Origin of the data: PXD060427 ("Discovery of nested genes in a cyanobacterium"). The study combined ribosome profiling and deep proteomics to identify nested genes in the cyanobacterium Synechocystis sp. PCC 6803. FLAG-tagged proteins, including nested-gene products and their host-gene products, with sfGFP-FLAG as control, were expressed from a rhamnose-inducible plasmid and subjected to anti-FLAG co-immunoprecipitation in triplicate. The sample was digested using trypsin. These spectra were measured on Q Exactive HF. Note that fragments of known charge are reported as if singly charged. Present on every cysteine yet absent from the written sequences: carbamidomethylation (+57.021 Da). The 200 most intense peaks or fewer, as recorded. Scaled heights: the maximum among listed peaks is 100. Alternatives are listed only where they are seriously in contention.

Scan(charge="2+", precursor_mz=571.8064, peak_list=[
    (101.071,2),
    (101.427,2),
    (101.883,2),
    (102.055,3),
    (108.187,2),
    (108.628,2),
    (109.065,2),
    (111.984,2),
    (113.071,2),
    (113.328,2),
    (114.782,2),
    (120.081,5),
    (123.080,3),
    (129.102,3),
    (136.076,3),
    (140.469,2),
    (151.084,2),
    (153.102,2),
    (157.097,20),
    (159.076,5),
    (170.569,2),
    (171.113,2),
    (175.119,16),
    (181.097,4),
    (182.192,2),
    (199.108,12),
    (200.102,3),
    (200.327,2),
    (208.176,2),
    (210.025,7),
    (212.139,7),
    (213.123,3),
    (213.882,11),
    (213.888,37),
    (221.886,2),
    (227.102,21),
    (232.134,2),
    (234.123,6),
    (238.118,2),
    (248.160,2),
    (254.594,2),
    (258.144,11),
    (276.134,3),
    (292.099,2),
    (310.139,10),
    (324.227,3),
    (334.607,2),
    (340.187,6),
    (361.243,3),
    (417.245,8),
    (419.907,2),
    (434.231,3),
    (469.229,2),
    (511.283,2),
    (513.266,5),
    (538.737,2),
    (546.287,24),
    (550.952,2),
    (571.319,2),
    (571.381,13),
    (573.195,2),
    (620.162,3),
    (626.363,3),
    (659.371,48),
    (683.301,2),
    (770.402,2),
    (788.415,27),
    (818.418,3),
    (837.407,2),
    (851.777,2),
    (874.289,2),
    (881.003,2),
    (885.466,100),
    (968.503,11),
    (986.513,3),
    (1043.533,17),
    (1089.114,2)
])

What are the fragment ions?
175.119 (y1), 417.245 (y3), 546.287 (y4), 659.371 (y5), 788.415 (y6), 885.466 (y7), 986.513 (y8), 1043.533 (y9), 157.097 (b2), 258.144 (b3), 770.402 (y6-H2O), 434.231 (y7-H2O++), 513.266 (y9-H2O++), 129.102 (a2), 159.076 (internal GT), 171.113 (internal TP-CO), 181.097 (internal TP-H2O), 199.108 (internal TP), 227.102 (internal PE), 340.187 (internal PEI), 469.229 (internal PEIE), 102.055 (immonium E)

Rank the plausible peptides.
VGTPEIEIER
Chance of being right: 99%
Could also be: -